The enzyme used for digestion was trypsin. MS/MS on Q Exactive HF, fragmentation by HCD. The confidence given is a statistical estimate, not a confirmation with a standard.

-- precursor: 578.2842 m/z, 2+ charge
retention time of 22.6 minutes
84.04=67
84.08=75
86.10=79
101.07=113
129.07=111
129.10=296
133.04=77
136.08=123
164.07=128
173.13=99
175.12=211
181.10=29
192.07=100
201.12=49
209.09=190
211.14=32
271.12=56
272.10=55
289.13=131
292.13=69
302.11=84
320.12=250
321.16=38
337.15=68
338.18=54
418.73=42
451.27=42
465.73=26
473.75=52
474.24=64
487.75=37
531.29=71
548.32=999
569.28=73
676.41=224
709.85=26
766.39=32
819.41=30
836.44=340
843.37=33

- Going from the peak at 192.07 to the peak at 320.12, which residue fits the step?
  Measured gap 128.05 versus residue mass 128.06: a match to glutamine (Q).

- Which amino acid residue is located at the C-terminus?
  R, arginine.

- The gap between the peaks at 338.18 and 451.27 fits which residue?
  They sit 113.09 apart, and that matches leucine or isoleucine (L/I) (residue mass 113.08).

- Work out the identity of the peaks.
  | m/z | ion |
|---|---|
| 175.12 | y1 |
| 338.18 | y2 |
| 451.27 | y3 |
| 548.32 | y4 |
| 676.41 | y5 |
| 836.44 | y6 |
| 418.73 | y6 2+ |
| 192.07 | b1 |
| 320.12 | b2 |
| 531.29 | y4-NH3 |
| 819.41 | y6-NH3 |
| 474.24 | y7-NH3 2+ |
| 302.11 | b2-H2O |
| 164.07 | a1 |
| 292.13 | a2 |
| 569.28 | precursor-H2O 2+ |
| 211.14 | PL internal |
| 289.13 | C[+57.0215]K internal |
| 84.04 | Q-NH3 immonium |
| 84.08 | K-NH3 immonium |
| 86.10 | L/I immonium |
| 101.07 | Q immonium |
| 133.04 | C(cam) immonium |
| 136.08 | Y immonium |

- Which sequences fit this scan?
  [+27.9949]-YQC[+57.0215]KPLYR, 90%